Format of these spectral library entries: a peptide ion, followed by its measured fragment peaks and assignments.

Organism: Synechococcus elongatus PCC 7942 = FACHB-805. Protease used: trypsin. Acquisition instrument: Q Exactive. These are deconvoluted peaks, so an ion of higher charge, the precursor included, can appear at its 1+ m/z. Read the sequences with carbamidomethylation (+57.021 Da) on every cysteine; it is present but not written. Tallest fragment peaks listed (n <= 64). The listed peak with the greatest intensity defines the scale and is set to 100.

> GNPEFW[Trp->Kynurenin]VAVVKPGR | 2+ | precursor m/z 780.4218
(110.071 7%)
(110.305 2%)
(112.088 2%) [R-17 immonium]
(115.086 5%)
(120.081 21%) [F immonium]
(127.050 8%)
(129.102 16%)
(130.086 3%)
(136.076 39%)
(141.102 3%)
(146.061 12%)
(152.575 3%)
(155.045 8%) [b2-17]
(157.107 3%) [y1-18]
(157.134 7%)
(171.112 3%) [int VA]
(172.071 8%) [b2]
(174.055 9%)
(174.499 4%)
(175.119 24%) [y1]
(187.898 4%)
(198.970 3%)
(199.108 27%) [int PE-28]
(199.181 4%)
(200.103 8%)
(210.025 7%)
(210.942 3%)
(215.139 4%)
(226.119 10%)
(227.102 64%) [int PE]
(229.116 5%)
(233.166 3%)
(241.129 4%) [a3]
(251.102 7%)
(252.097 7%) [b3-17]
(255.396 4%)
(256.095 4%)
(274.102 7%)
(279.097 13%)
(311.142 5%)
(329.194 50%) [y3]
(338.150 12%) [int FW[Trp->Kynurenin]]
(374.171 16%) [int PEF]
(381.141 18%) [b4-17]
(391.198 12%)
(398.166 14%) [b4]
(457.289 26%) [y4]
(499.864 4%)
(527.099 5%)
(528.211 12%) [b5-17]
(556.357 21%) [y5]
(564.246 16%) [int PEFW[Trp->Kynurenin]]
(655.423 19%) [y6]
(726.463 100%) [y7]
(825.530 54%) [y8]
(889.700 5%)
(1015.600 51%) [y9]
(1078.925 5%)
(1162.676 38%) [y10]
(1291.726 8%) [y11]
(1358.260 9%)
(1602.572 6%)
How sure: very likely, 90%

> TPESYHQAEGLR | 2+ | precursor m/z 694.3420
(110.071 19%) [H immonium]
(112.087 8%) [R-17 immonium]
(113.071 3%)
(115.087 4%)
(116.070 5%)
(120.081 6%)
(129.102 9%)
(136.075 24%) [Y immonium]
(137.969 3%)
(158.093 7%) [y1-17]
(171.100 4%)
(171.113 30%) [a2]
(173.128 11%)
(175.119 100%) [y1]
(177.071 4%)
(199.108 35%) [b2]
(201.123 6%)
(202.321 5%)
(210.026 25%)
(211.119 21%)
(213.224 4%)
(227.103 13%) [int PE]
(228.146 10%)
(262.086 7%)
(273.120 12%)
(283.547 5%)
(310.141 14%) [b3-18]
(314.136 9%) [int PES]
(327.801 4%)
(328.150 8%) [b3]
(345.224 13%) [y3]
(374.800 5%)
(402.989 5%)
(415.181 13%) [b4]
(450.777 11%)
(460.800 10%)
(468.786 26%)
(477.211 10%)
(483.292 11%)
(486.801 5%)
(505.798 14%)
(536.772 15%)
(544.762 7%)
(545.302 8%) [y5]
(554.781 13%)
(562.776 48%)
(580.783 25%)
(599.779 16%)
(617.793 38%)
(650.326 34%)
(673.362 22%) [y6]
(691.471 6%)
(702.380 8%)
(810.423 54%) [y7]
(944.163 6%)
(966.466 7%)
(973.483 11%) [y8]
(1060.516 23%) [y9]
(1162.587 20%)
(1189.549 9%) [y10]
How sure: very likely, 90%

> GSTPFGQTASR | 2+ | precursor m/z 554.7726
(110.072 3%)
(112.087 6%) [R-17 immonium]
(115.086 5%)
(116.071 4%)
(120.081 15%) [F immonium]
(125.070 3%)
(127.050 6%) [b2-18]
(127.086 3%)
(129.102 7%)
(134.993 6%)
(136.067 2%)
(136.075 15%)
(145.060 3%) [b2]
(150.988 3%)
(153.102 9%)
(155.081 5%) [int TA-18]
(158.092 7%) [y1-17]
(169.133 2%)
(171.075 2%)
(171.112 5%) [int TP-28]
(173.091 2%) [int TA]
(173.128 4%)
(175.118 25%) [y1]
(178.054 4%)
(179.037 5%)
(181.097 7%) [int TP-18]
(182.093 9%)
(183.077 5%)
(187.071 2%)
(199.107 4%) [int TP]
(200.103 6%)
(201.123 2%)
(205.099 2%) [int FG]
(210.025 19%)
(210.086 3%)
(211.009 8%)
(217.133 42%) [int PF-28]
(228.097 28%) [b3-18]
(237.751 2%)
(245.127 20%) [int PF]
(249.159 6%)
(262.150 4%) [y2]
(284.138 2%)
(290.144 3%)
(302.148 6%) [int PFG]
(322.880 5%)
(328.164 14%)
(333.187 6%) [y3]
(339.901 2%)
(344.000 2%)
(356.905 2%)
(385.186 3%)
(405.726 2%)
(416.873 2%)
(416.930 2%)
(430.209 4%) [int PFGQ]
(434.234 16%) [y4]
(562.292 11%) [y5]
(602.291 5%) [y6-17]
(619.314 100%) [y6]
(717.960 2%)
(749.356 3%) [y7-17]
(766.381 64%) [y7]
(863.434 84%) [y8]
How sure: near certain, 99%

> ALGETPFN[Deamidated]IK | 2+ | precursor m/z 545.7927
(111.044 2%)
(113.060 3%)
(120.081 2%) [F immonium]
(123.080 3%)
(129.102 6%) [y1-18]
(130.086 4%) [y1-17]
(136.076 14%)
(141.066 2%)
(147.113 8%) [y1]
(157.133 100%) [a2]
(159.076 3%) [int GE-28]
(166.965 1%)
(167.107 3%)
(169.086 4%)
(171.077 7%)
(171.113 4%) [int LG]
(175.118 4%)
(181.097 2%)
(182.959 1%)
(183.102 2%)
(185.128 27%) [b2]
(187.071 7%) [int GE]
(201.111 6%)
(209.117 2%)
(210.025 3%)
(211.009 5%)
(213.087 2%) [int ET-18]
(217.134 4%) [int PF-28]
(219.079 6%)
(231.099 2%) [int ET]
(242.150 5%) [b3]
(245.129 3%) [int PF]
(247.075 2%)
(249.159 4%)
(255.123 6%)
(260.197 18%) [y2]
(270.108 3%) [int GET-18]
(275.089 4%)
(277.105 18%)
(288.119 4%) [int GET]
(291.120 7%)
(293.135 17%)
(307.115 2%)
(311.148 4%)
(321.130 3%)
(341.146 1%)
(359.170 1%)
(360.155 31%) [int PFN[Deamidated]]
(375.224 4%) [y3]
(377.187 1%)
(401.288 4%)
(445.244 3%)
(461.204 4%) [int TPFN[Deamidated]]
(473.241 3%) [int PFN[Deamidated]I]
(514.371 3%)
(574.284 1%)
(619.344 27%) [y5]
(629.255 3%)
(643.414 6%)
(720.394 11%) [y6]
(742.341 3%)
(814.375 6%)
(888.449 2%) [y8-18]
(906.457 41%) [y8]
How sure: near certain, 99%